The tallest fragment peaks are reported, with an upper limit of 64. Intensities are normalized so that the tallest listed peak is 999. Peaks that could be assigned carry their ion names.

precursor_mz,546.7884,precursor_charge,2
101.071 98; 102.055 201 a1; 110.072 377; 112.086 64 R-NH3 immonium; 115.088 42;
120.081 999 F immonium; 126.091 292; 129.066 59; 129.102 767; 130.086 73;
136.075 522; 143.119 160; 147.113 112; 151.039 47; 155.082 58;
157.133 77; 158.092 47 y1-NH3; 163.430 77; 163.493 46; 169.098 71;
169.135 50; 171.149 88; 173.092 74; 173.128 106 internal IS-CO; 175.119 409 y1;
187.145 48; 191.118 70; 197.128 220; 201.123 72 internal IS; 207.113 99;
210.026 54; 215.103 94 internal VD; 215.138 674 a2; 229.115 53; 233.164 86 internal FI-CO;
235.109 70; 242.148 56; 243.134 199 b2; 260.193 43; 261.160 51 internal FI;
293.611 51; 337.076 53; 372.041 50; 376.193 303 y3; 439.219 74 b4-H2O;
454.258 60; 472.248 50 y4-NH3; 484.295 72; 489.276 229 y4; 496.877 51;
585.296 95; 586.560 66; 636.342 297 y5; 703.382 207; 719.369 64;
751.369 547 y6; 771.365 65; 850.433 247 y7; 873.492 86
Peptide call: ELVDFISNR
Reliability: high
Monoisotopic mass: 1091.5611 Da
Share of listed intensity explained: 50%
Bond coverage: 6 of 8
Stretches of unproven order: E1-L2, S7-N8

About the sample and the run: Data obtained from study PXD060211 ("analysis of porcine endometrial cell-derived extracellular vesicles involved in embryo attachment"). Taxon: Sus scrofa domesticus. Experimental condition: strain: primary endometrial cells; material: extracellular vesicles from cell culture medium; medium: DMEM without fetal bovine serum. The digestion used trypsin. Acquisition was done on Q Exactive.